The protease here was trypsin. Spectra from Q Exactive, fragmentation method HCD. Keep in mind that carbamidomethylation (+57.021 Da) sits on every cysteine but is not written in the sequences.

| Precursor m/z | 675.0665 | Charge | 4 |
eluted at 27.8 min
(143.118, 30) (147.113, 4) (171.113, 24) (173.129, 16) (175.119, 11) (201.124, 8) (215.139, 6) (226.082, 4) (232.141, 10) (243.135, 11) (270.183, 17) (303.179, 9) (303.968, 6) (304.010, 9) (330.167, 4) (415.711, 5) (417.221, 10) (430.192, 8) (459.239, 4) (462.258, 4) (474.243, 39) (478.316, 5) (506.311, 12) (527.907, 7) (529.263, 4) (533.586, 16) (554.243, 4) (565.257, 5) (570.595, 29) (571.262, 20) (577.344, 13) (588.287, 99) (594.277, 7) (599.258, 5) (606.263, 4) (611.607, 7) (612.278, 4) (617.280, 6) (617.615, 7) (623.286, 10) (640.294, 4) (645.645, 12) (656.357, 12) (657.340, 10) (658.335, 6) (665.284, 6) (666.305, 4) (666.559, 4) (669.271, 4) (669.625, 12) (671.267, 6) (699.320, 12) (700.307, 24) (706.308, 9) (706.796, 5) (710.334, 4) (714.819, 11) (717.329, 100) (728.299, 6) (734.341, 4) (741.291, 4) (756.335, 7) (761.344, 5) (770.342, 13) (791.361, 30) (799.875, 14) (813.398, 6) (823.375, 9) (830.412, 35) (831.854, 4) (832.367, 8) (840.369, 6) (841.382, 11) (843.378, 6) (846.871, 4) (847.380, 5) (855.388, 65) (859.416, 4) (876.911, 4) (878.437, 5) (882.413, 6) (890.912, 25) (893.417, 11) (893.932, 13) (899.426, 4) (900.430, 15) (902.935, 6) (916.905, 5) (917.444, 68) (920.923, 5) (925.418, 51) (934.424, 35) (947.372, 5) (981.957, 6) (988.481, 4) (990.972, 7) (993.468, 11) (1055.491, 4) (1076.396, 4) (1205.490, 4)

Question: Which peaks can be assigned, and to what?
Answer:
  175.119 y1
  232.141 y2
  303.179 y3
  417.221 y4
  474.243 y5
  588.287 y6
  717.329 y7
  830.412 y8
  415.711 y8²⁺
  917.444 y9
  988.481 y10
  171.113 b2
  270.183 b3
  506.311 b5
  577.344 b6
  878.437 b9
  993.468 b10
  599.258 b12²⁺
  734.341 b15²⁺
  791.361 b16²⁺
  527.907 b16³⁺
  855.388 b17²⁺
  570.595 b17³⁺
  890.912 b18²⁺
  594.277 b18³⁺
  934.424 b19²⁺
  623.286 b19³⁺
  990.972 b20²⁺
  1055.491 b21²⁺
  571.262 y6-NH3
  699.320 y7-H2O
  700.307 y7-NH3
  813.398 y8-NH3
  899.426 y9-H2O
  900.430 y9-NH3
  846.871 b17-NH3²⁺
  925.418 b19-H2O²⁺
  981.957 b20-H2O²⁺
  143.118 a2
  478.316 a5
  173.129 int. SL-CO
  201.124 int. SL
  215.139 int. LE-CO
  243.135 int. LE
  330.167 int. SLE
  847.380 b17-NH3²⁺ isotope

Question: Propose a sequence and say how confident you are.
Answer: AVVVHAGEDDM[Oxidation]GRGGNQASLENGNAGR
Reliability: 0.99
Alternative assignments: n/a

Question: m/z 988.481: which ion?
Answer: m/z 988.481 is assigned as y10, that is, the last 10 residues (ASLENGNAGR), charge 1+.